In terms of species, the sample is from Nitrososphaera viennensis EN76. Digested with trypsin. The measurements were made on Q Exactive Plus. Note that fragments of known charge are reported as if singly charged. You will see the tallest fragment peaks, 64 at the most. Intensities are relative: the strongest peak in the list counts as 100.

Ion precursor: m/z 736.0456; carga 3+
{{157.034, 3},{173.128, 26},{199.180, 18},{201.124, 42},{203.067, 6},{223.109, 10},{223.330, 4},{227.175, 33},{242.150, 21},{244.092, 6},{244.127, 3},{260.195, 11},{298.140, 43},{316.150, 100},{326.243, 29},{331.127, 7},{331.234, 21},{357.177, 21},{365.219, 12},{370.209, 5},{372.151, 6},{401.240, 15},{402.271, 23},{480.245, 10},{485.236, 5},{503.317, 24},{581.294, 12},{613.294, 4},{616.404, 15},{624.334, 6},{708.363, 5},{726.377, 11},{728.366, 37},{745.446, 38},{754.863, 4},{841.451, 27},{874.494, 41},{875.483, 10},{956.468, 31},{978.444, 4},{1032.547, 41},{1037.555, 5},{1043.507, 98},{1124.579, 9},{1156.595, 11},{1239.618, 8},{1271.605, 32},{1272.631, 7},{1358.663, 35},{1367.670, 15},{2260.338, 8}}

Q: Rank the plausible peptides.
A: GALDQAGIIGADSYEELTAALK [very strong, 99%]

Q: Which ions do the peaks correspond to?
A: y2+ at 260.195 | y3+ at 331.234 | y4+ at 402.271 | y5+ at 503.317 | y6+ at 616.404 | y7+ at 745.446 | y8+ at 874.494 | y9+ at 1037.555 | y10+ at 1124.579 | y11+ at 1239.618 | y13+ at 1367.670 | b3+ at 242.150 | b4+ at 357.177 | b5+ at 485.236 | b7+ at 613.294 | b8+ at 726.377 | b8-H2O+ at 708.363 | internal GAD at 244.092 | internal TAA at 244.127 | internal GADS at 331.127 | internal QAGI at 370.209 | internal DQAG at 372.151